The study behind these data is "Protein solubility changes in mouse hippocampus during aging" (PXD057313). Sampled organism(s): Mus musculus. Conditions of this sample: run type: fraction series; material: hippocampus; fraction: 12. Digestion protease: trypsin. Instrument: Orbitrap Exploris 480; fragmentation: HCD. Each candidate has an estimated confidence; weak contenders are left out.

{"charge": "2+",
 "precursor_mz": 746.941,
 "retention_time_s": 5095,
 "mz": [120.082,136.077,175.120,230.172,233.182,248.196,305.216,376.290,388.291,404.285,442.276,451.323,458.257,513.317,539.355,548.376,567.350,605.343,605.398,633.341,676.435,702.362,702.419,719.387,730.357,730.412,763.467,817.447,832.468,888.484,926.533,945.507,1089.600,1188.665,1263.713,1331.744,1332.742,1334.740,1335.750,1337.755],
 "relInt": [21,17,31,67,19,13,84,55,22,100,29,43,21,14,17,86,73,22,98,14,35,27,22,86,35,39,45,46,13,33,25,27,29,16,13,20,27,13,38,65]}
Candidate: (+304.21)-VYYSAGPK(+304.21) (confidence 99%)
Calculated mass: 1491.8583 Da; Intensity explained: 58%; Backbone bonds with an ion: 7 of 7; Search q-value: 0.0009; Source protein: Protein SCO2 homolog, mitochondrial (Sco2, Q8VCL2); Residues: 196-203
Peak identities: imm. Y = 136.08, intact tag = 305.22, a1 = 376.29, b1 = 404.29, y1 = 451.32, a2 = 539.36, y2 = 548.38, b2 = 567.35, y3 = 605.40, y4 = 676.44, a3 = 702.42, b3 = 730.41, y5 = 763.47, b4 = 817.45, b5 = 888.48, y6 = 926.53, b6 = 945.51, y7 = 1089.60